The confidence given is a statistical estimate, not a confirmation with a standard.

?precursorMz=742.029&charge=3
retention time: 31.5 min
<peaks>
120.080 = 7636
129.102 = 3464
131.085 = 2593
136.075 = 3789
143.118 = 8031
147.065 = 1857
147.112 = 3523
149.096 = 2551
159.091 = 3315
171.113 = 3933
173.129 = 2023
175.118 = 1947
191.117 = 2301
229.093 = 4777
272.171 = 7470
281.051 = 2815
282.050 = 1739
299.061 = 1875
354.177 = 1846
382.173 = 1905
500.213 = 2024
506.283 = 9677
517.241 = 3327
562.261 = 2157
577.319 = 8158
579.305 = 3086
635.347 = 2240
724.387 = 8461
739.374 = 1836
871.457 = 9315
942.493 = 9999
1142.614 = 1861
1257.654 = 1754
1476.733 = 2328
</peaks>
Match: GLNNYWGYNSIAFFAPHPR (almost certain, 99%)
PTMs: none
Share of listed intensity explained: 70%
Backbone bonds with an ion: 11 of 18
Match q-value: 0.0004
Neutral mass: 2223.065 Da
Peak labels:
- Imm-F, 120.080
- Imm-Y, 136.075
- a2+, 143.118
- Imm-W, 159.091
- b2+, 171.113
- y1+, 175.118
- int NN, 229.093
- y2+, 272.171
- b4-NH3+, 382.173
- y4+, 506.283
- b5+, 562.261
- y5+, 577.319
- y6+, 724.387
- y7+, 871.457
- y8+, 942.493
- y10+, 1142.614
- y13+, 1476.733

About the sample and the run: The digestion used trypsin. Recorded on Orbitrap Astral.